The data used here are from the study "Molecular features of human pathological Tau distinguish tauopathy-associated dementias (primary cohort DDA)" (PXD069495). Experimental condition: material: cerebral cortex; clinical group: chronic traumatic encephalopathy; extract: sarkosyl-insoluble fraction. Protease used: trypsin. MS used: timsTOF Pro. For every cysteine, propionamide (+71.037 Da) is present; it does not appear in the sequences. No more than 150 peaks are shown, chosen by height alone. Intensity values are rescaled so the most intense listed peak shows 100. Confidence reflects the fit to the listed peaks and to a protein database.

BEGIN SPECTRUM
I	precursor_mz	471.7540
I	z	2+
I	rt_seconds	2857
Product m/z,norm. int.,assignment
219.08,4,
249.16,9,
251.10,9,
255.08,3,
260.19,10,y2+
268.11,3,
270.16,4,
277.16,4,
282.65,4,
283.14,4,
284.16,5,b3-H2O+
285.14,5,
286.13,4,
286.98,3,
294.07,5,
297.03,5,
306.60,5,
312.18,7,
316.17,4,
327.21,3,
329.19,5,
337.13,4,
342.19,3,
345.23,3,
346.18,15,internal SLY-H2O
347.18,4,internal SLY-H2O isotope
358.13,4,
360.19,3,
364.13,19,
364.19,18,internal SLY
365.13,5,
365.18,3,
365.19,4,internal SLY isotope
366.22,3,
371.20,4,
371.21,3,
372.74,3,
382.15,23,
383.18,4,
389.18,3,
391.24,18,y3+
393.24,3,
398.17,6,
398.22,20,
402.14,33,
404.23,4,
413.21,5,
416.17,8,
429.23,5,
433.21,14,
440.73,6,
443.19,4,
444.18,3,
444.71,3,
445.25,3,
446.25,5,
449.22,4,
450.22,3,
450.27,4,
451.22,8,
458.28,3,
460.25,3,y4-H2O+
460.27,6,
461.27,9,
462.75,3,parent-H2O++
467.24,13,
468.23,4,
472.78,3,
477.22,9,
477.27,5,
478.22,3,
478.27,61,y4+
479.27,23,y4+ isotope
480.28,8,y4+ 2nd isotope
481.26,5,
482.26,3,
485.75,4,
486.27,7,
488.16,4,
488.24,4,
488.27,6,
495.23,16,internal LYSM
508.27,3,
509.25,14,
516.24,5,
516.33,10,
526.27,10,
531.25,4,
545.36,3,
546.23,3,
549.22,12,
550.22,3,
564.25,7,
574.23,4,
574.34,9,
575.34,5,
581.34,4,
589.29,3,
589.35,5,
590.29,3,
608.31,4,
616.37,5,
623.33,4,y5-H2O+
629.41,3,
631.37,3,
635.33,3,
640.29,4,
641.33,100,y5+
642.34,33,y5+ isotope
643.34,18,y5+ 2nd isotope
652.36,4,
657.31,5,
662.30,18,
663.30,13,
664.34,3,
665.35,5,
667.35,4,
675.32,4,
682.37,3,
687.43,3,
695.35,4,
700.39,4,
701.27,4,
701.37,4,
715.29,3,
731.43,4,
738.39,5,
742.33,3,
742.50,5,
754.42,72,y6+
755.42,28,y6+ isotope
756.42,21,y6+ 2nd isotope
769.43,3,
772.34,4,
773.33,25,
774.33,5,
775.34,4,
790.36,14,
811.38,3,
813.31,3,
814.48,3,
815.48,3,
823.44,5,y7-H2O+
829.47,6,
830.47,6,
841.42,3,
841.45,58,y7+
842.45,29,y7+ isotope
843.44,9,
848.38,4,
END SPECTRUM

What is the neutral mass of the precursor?
In daltons, 941.493, from (m/z − 1.00728) × 2.

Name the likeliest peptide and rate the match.
TSLYSMIK
Assignment confidence: 99%
Lower-ranked matches: -

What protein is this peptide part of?
Annexin A5 (ANXA5, P08758), residues 294 to 301.